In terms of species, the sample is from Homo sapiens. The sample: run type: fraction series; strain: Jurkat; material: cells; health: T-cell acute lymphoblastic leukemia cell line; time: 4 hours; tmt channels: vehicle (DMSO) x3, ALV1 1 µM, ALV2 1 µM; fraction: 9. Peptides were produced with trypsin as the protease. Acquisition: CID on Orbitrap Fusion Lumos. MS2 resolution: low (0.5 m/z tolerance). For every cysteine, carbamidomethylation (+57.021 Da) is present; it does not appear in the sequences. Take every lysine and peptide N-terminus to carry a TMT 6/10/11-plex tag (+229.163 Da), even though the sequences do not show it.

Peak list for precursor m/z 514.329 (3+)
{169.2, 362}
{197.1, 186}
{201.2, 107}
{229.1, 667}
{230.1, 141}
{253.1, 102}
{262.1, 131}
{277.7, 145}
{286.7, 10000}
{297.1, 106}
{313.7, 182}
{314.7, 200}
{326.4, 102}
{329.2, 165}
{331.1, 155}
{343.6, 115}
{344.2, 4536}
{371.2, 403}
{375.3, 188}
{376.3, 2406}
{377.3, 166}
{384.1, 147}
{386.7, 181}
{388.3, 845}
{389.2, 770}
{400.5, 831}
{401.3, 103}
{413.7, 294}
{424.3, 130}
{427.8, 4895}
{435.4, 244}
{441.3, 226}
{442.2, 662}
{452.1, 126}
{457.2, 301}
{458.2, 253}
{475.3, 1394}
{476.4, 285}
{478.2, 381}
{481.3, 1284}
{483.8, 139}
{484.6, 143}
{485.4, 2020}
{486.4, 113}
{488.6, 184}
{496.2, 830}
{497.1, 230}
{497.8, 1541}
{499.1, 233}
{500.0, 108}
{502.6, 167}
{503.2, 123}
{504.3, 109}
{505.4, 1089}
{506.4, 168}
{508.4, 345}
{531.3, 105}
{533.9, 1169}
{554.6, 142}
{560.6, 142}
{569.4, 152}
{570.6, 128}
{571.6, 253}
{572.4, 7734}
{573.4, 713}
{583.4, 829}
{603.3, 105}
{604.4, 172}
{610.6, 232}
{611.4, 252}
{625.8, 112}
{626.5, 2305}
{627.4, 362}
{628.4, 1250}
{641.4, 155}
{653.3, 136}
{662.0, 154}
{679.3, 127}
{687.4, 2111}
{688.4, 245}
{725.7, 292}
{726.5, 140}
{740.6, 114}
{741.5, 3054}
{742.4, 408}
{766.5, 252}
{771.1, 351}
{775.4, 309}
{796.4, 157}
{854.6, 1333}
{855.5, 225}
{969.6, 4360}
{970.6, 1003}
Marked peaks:
376.3  y1
475.3  y2
572.4  y3
286.7  y3++
687.4  y4
344.2  y4++
442.2  b2
626.5  b4
741.5  b5
371.2  b5++
854.6  b6
427.8  b6++
969.6  b7
533.9  b8++
583.4  b9++
485.4  a3 or b7++
377.3  y1 iso1
573.4  y3 iso1
627.4  b4 iso1
688.4  y4 iso1
742.4  b5 iso1
855.5  b6 iso1
970.6  b7 iso1
Matches: {"VIAIDIDPVK": "very high"}
Formula: C66[13C]8H127N13[15N]2O19
Explained intensity: 72%
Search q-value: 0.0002
Source protein: Trimethylguanosine synthase (TGS1, Q96RS0)
Residues: 715-724
Precursor neutral mass: 1539.965 Da
Residues the ladder does not order: V1-I2, A3-I4